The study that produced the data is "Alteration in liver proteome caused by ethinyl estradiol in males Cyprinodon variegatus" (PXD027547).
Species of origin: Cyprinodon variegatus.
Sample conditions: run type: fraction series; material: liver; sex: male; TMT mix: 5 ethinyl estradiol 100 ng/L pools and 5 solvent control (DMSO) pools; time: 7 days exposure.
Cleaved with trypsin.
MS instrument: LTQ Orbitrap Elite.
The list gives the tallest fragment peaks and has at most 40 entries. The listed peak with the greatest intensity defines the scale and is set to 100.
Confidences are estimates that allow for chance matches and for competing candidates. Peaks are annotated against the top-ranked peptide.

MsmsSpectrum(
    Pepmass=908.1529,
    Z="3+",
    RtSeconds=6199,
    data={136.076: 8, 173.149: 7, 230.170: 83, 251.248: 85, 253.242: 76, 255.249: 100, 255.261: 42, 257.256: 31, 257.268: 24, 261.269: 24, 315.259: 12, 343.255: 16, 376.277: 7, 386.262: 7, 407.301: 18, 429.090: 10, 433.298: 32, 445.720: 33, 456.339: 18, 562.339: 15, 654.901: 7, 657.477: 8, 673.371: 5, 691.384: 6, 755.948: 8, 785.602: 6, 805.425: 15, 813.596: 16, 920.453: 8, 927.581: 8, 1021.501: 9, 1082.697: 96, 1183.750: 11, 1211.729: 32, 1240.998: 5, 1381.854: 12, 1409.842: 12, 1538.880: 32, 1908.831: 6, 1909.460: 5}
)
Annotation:
imm Y: 136.076
cleaved tag: 230.170
a1+: 315.259
b1+: 343.255
y1+: 376.277
b3++: 407.301
y2+: 433.298
b2+: 456.339
y3+: 562.339
b8++: 654.901
y4-H2O+: 673.371
y4+: 691.384
a3+: 785.602
y5+: 805.425
b3+: 813.596
y6+: 920.453
y7+: 1021.501
b6+: 1082.697
a9+: 1381.854
b9+: 1409.842
b10+: 1538.880
Sequence: (+229.16)-LLK(+229.16)PGDEPTEYTDNEEGK(+229.16)
Estimated probability: 99%
PTMs: a TMT 6/10/11-plex tag on the N-terminus, a TMT 6/10/11-plex tag on K3 and a TMT 6/10/11-plex tag on K18
Error: +1.9 ppm
Intensity explained: 45%
Bonds covered: 14 of 17
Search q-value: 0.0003
Neutral mass: 2721.437 Da
Residues the ladder does not order: P4-D6, E7-P8